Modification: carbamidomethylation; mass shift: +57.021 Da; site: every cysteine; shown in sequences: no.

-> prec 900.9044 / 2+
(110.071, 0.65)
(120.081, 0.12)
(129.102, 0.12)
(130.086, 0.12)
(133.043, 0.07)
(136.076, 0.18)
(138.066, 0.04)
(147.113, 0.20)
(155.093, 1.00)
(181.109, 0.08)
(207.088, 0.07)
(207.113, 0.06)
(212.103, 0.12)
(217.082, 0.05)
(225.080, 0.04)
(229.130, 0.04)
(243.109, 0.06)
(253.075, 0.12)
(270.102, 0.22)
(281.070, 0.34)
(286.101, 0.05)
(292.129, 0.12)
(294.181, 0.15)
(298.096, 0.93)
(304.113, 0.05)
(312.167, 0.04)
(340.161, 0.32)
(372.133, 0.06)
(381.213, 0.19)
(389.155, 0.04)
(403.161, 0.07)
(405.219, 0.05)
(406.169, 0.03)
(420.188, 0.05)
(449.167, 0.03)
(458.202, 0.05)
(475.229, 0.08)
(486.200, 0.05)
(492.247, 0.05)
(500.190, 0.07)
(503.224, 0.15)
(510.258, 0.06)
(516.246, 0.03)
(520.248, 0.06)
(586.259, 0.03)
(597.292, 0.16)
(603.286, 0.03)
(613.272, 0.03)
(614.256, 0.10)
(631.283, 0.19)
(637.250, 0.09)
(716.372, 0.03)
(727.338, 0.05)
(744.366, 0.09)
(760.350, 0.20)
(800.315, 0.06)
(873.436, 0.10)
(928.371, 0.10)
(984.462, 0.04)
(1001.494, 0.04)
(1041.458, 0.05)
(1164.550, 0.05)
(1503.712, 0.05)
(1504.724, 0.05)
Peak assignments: 147.113: y1 +K | 294.181: y2 +F | 381.213: y3 +S | 510.258: y4 +E | 597.292: y5 +S | 760.350: y6 +Y | 873.436: y7 +I | 1001.494: y8 +Q | 1164.550: y9 +Y | 1503.712: y12 +PNQ | 298.096: b2 +HC | 637.250: b5 +PNQ | 800.315: b6 +Y | 928.371: b7 +Q | 1041.458: b8 +I | 129.102: y1-H2O | 130.086: y1-NH3 | 492.247: y4-H2O | 984.462: y8-NH3 | 270.102: a2 | 212.103: int PN | 217.082: int SE | 243.109: int NQ | 292.129: int QY | 304.113: int SES | 340.161: int PNQ | 372.133: int CPN | 406.169: int NQY | 420.188: int QYQ | 500.190: int CPNQ | 503.224: int PNQY | 631.283: int PNQYQ | 744.366: int PNQYQI | 110.071: H immonium | 120.081: F immonium | 133.043: C(cam) immonium | 136.076: Y immonium | 1504.724: y12 isotope
Match: HCPNQYQIYSESFK
Certainty: confident, 99%
Modifications: only the fixed ones | Explained intensity: 67% | Backbone bonds with an ion: 10 of 13 | Precursor neutral mass: 1799.794 Da | Stretches of unproven order: H1-C2, P3-Q5

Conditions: Conditions of this sample: run type: standard. MS/MS fragmentation: HCD. The peptides are synthetic standards.